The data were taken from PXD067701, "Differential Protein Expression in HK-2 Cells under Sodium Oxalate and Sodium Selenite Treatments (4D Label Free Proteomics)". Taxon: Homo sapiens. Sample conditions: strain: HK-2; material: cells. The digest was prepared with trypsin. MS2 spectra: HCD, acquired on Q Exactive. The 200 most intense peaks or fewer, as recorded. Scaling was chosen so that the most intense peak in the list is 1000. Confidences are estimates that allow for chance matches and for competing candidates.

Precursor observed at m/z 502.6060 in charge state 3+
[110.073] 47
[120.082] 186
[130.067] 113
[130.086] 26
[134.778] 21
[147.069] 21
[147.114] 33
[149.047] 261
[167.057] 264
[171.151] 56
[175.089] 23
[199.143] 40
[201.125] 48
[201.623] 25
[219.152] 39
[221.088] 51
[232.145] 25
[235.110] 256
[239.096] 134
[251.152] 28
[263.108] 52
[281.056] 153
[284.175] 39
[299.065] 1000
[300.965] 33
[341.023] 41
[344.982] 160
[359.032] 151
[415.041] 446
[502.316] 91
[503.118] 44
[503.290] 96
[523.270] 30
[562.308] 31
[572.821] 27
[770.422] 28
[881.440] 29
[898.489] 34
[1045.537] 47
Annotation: 235.110 a2, 120.082 imm F, 263.108 b2, 1045.537 y8, 110.073 imm H, 284.175 y2, 898.489 y7, 147.114 y1, 523.270 y8++, 881.440 y7-NH3, 770.422 y6, 572.821 y9++, 130.086 y1-NH3
What it could be: {"DFVVFQEMLLHK": 0.85}
Mods: none; Elemental formula: C71H108N16O18S; Matched intensity: 20%; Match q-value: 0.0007; Protein: Sorting nexin-8 (SNX8, Q9Y5X2); Protein positions: 112-123; Cleavage: one end was not made by the enzyme; Order not shown by the fragments: D1-F2, E7-L10